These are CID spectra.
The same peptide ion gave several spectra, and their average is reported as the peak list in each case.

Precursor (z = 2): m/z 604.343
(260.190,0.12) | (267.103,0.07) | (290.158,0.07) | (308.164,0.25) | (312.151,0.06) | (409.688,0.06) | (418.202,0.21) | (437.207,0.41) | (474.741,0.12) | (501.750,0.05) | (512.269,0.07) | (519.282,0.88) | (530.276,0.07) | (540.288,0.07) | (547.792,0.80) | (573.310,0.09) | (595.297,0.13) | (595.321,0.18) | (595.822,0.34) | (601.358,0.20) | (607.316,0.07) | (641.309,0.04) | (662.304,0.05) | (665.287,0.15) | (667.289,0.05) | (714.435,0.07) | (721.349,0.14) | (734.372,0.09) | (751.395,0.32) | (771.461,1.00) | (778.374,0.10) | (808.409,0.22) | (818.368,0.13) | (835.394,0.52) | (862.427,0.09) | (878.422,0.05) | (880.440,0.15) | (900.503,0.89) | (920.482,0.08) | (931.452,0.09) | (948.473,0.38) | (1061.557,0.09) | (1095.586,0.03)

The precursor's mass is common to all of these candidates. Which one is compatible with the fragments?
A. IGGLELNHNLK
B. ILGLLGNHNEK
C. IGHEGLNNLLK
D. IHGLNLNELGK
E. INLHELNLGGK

C
Count the b and y ions that match: 6 for A, 3 for B, 16 for C, 4 for D and 4 for E.

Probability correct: 99%
Labelled peaks:
ion	m/z
y2 +LK	260.190
y5 +NNL	601.358
y6 +L	714.435
y7 +G	771.461
y8 +E	900.503
y9^2 +H	519.282
y10^2 +G	547.792
b3 +IGH	308.164
b4 +E	437.207
b6 +GL	607.316
b7 +N	721.349
b8 +N	835.394
b8^2	418.202
b9 +L	948.473
b9^2	474.741
b10 +L	1061.557
b3-18	290.158
b8-17	818.368
b8-17^2	409.688
b9-17	931.452
a9	920.482
precursor-18^2	595.321
precursor-17^2	595.822
internal-HE	267.103